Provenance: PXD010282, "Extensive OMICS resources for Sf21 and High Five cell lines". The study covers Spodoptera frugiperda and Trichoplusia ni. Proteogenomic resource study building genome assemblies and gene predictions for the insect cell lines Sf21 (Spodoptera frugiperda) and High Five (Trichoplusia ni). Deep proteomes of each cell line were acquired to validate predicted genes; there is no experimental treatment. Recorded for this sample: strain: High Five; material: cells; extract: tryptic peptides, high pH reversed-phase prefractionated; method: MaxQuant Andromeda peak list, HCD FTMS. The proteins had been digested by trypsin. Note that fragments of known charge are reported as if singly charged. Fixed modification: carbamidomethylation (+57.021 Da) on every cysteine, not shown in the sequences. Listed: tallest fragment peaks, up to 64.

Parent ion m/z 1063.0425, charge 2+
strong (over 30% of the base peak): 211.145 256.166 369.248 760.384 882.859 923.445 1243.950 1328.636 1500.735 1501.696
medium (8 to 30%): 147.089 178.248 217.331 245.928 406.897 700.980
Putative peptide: AAILQQTAEYIYNLEQEK
How sure: 90%
Modifications: none | Chemical formula: C95H149N23O32 | Monoisotopic mass: 2124.0739 Da | Precursor mass error: -1.6 ppm | Share of listed intensity explained: 51% | Backbone bonds with an ion: 6 of 17 | Measured neutral mass: 2124.070 Da | Stretches of unproven order: A1-I3, T7-A8, E9-I11, N13-K18
Interpreted peaks: 256.166 [b3], 369.248 [b4], 760.384 [y6], 923.445 [y7], 1328.636 [y10], 1500.735 [y12]